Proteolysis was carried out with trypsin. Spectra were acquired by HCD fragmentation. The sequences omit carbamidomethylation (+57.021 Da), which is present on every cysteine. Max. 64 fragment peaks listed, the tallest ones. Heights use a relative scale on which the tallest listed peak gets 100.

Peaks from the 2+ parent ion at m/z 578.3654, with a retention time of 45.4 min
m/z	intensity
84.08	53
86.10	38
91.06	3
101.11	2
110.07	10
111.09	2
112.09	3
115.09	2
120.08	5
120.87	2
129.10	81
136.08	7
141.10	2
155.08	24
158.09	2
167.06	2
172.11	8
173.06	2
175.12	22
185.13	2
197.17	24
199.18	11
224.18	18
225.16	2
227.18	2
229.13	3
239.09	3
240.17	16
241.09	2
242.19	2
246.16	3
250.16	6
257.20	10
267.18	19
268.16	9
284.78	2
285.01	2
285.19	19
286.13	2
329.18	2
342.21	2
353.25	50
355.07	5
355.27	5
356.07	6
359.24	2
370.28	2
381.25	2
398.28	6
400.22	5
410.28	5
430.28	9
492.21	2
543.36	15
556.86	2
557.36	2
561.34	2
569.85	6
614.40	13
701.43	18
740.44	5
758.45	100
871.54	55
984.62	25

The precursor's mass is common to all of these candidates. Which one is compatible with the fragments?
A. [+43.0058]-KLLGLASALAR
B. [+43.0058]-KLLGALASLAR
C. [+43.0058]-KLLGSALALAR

Option C, [+43.0058]-KLLGSALALAR. A count of matched b and y ions gives 11 for A, 10 for B and 13 for C.

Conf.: high
Explained peaks: 84.08 is Imm-K-NH3 | 86.10 is Imm-L/I | 101.11 is Imm-K | 112.09 is Imm-R-NH3 | 158.09 is y1-NH3 | 172.11 is b1 | 175.12 is y1 | 185.13 is AL internal | 199.18 is LL-CO internal | 227.18 is LL internal | 229.13 is y2-NH3 | 246.16 is y2 | 257.20 is a2 | 267.18 is b2-H2O | 268.16 is b2-NH3 | 285.19 is b2 | 329.18 is LGSA internal | 342.21 is y3-NH3 | 359.24 is y3 | 370.28 is a3 | 381.25 is b3-NH3 | 398.28 is b3 | 430.28 is y4 | 543.36 is y5 | 569.85 is precursor-NH3 2+ | 614.40 is y6 | 701.43 is y7 | 740.44 is y8-H2O | 758.45 is y8 | 871.54 is y9 | 984.62 is y10